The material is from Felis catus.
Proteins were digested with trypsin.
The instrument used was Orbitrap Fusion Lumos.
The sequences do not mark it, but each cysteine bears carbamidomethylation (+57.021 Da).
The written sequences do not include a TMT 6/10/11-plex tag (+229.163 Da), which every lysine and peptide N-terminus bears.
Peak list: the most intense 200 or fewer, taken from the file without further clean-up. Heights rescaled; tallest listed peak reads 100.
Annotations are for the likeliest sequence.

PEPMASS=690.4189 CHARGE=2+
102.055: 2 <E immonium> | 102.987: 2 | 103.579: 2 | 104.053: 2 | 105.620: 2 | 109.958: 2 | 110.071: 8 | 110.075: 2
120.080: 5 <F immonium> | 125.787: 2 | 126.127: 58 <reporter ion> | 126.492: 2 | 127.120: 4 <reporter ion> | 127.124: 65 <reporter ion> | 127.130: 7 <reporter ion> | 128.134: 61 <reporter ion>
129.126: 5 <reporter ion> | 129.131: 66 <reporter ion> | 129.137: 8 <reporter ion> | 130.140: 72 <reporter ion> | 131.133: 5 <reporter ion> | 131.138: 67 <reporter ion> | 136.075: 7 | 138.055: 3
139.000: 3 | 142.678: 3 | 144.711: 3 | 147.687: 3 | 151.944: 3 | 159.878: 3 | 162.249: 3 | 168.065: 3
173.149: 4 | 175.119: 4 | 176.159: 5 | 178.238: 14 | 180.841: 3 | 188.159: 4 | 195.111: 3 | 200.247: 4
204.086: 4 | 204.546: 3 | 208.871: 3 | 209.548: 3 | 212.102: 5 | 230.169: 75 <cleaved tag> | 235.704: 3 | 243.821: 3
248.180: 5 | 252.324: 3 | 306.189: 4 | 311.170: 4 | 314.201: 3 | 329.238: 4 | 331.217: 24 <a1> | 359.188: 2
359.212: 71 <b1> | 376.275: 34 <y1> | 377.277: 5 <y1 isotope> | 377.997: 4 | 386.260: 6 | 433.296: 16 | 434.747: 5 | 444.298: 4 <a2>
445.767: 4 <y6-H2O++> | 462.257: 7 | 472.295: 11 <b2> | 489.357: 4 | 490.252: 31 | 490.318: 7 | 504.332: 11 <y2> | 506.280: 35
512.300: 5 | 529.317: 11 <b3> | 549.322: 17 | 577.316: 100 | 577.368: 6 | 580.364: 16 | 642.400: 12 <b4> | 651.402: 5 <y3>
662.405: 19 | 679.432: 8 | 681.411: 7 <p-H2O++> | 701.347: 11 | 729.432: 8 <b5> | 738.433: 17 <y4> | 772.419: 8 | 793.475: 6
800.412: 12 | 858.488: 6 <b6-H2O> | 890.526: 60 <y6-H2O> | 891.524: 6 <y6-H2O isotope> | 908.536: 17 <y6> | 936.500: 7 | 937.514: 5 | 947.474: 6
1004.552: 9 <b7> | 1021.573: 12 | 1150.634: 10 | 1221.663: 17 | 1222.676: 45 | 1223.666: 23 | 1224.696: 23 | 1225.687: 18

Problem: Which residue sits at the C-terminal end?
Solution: K (lysine).

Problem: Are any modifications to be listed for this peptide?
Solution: Nope.

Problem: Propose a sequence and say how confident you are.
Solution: ELGLSFQK
Assignment confidence: 99%
Probable co-eluting peptide: EMPNVFGK/2 at m/z 690.39, with 433.296 (y2), 490.252 (b2), 580.364 (y3), 679.432 (y4), 701.347 (b4), 793.475 (y5), 800.412 (b5), 1021.573 (y7)